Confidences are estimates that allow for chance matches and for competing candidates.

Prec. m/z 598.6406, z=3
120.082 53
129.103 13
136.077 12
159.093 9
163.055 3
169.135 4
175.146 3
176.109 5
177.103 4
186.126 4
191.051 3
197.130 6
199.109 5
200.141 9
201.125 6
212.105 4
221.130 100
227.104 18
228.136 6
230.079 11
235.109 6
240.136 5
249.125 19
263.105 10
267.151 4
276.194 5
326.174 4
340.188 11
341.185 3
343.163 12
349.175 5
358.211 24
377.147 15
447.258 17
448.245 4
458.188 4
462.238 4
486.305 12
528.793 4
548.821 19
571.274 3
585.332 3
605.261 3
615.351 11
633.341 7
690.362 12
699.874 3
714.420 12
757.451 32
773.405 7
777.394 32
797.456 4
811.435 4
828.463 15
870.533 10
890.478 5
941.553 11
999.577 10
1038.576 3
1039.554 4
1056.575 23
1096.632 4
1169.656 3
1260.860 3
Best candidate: TFFDNIDLNVEKPNK
Probability correct: 99%
Alternatives: -
PTMs: none
Elemental formula: C81H124N20O26
Calculated mass: 1792.8996 Da
Intensity explained: 58%
Bonds covered: 10 of 14
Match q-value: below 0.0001
Protein's organism: Trichoplusia ni
Precursor neutral mass: 1792.900 Da
Explained peaks: [(120.082, "imm. F"), (129.103, "y1-H2O"), (200.141, "internal NI-CO"), (212.105, "internal PN"), (221.130, "a2"), (228.136, "internal NI"), (230.079, "internal DN"), (235.109, "internal FD-CO"), (249.125, "b2"), (263.105, "internal FD"), (341.185, "y3-NH3"), (343.163, "internal DNI"), (358.211, "y3"), (377.147, "internal FDN"), (458.188, "internal DNID"), (486.305, "y4"), (528.793, "y9^2"), (585.332, "y10^2"), (615.351, "y5"), (699.874, "y12^2"), (714.420, "y6"), (773.405, "y13^2"), (811.435, "y7-NH3"), (828.463, "y7"), (941.553, "y8"), (1039.554, "y9-NH3"), (1056.575, "y9"), (1169.656, "y10")]

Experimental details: organism=Trichoplusia ni. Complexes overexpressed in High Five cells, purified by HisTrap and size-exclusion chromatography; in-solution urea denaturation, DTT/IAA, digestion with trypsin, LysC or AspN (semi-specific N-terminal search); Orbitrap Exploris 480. Recorded for this sample: strain: High Five cells; material: purified recombinant human UBR4/KCMF1/CALM1 complex with copurified insect proteins; extract: HisTrap affinity and size-exclusion purification. Peptides were generated by digestion with trypsin. Peptides were fragmented with HCD and the spectra were recorded on Orbitrap Exploris 480.